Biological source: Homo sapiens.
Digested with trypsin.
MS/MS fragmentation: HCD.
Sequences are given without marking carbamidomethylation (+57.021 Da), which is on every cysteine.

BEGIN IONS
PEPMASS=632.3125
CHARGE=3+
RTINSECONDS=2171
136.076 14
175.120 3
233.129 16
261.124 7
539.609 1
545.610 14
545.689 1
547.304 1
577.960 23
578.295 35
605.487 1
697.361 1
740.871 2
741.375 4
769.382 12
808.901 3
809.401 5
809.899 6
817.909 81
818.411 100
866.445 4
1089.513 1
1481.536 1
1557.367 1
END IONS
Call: YPPGSSQAFRQEMLQR
Confidence: 0.90
PTMs: none
Chemical formula: C82H127N25O25S
Theoretical neutral mass: 1893.9156 Da
Error: +0.1 ppm
Intensity explained: 97%
Bonds covered: 7 of 15
Protein: Beta-1,4-galactosyltransferase 3 (B4GALT3, O60512)
Precursor neutral mass: 1893.916 Da
Order not fixed by the main ion series: S6-E12, M13-Q15
Interpreted peaks:
175.120: y1
547.304: y4
697.361: y11++
740.871: y12++
769.382: y13++
817.909: y14++
545.610: y14+++
866.445: y15++
577.960: y15+++
261.124: b2
808.901: y14-H2O++
809.401: y14-NH3++
233.129: a2
136.076: Y immonium
578.295: y15+++ isotope
809.899: y14-NH3++ isotope
818.411: y14++ isotope